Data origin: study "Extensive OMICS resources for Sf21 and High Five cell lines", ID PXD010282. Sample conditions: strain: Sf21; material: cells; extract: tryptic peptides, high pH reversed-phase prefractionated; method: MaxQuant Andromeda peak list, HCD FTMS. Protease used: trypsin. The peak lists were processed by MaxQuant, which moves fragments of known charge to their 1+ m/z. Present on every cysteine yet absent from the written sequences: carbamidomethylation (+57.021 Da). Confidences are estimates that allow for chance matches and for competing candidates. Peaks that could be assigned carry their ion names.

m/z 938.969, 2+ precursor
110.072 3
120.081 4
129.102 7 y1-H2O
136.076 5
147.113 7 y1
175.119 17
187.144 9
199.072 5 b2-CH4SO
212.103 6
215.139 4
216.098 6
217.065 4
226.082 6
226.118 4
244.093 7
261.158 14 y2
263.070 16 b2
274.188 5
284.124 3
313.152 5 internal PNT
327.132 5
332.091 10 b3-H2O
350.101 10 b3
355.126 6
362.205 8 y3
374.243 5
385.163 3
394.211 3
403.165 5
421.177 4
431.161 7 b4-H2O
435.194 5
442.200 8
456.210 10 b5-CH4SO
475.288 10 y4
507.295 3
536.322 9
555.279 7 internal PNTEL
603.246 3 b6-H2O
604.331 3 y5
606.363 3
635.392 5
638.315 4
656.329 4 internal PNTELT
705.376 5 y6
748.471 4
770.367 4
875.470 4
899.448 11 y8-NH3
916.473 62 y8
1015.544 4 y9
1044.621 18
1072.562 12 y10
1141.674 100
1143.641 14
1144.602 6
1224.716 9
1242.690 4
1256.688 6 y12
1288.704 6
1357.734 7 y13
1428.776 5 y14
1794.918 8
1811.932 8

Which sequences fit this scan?
* M(+15.99)DSVATLAGVPNTELTNK (confidence 0.99)

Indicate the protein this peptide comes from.
Probable elongation factor 1-delta isoform X1 (LOC118279562, A0A2H1WYK3, Spodoptera frugiperda), residues 59 to 76.